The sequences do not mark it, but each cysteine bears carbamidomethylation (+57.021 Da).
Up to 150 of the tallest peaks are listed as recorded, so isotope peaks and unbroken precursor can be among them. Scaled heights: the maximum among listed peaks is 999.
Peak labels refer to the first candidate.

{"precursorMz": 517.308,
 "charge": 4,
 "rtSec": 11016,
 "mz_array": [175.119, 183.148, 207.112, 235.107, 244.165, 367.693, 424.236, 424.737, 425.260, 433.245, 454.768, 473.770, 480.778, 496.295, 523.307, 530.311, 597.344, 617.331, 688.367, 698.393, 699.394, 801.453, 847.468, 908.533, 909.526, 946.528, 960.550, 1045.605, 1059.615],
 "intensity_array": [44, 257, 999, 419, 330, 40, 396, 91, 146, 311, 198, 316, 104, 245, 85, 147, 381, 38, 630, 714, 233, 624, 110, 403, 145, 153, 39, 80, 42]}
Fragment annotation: 175.119 y1 | 183.148 a2 | 367.693 b7++ | 424.236 b8++ | 424.737 b8++ iso1 | 425.260 y3 | 454.768 y8++ | 480.778 b9++ | 496.295 y4 | 530.311 b10++ | 597.344 y5 | 698.393 y6 | 699.394 y6 iso1 | 847.468 b8 | 908.533 y8 | 960.550 b9 | 1059.615 b10
Peptide matches: {"LPELSHGILVVPITTALHR": "confident"}
Elemental formula: C95H160N26O25
Share of listed intensity explained: 46%
Cleavages seen: 10 of 18
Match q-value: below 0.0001
Precursor neutral mass: 2065.203 Da
Residues the ladder does not order: L1-G7, P12-I13, L17-H18

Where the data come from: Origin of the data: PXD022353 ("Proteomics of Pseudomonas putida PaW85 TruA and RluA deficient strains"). Organism of origin: Pseudomonas putida KT2440. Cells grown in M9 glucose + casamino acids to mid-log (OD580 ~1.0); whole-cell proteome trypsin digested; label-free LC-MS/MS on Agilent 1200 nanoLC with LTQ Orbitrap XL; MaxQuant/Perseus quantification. Proteins were proteolysed with trypsin. The instrument in this experiment was LTQ Orbitrap XL.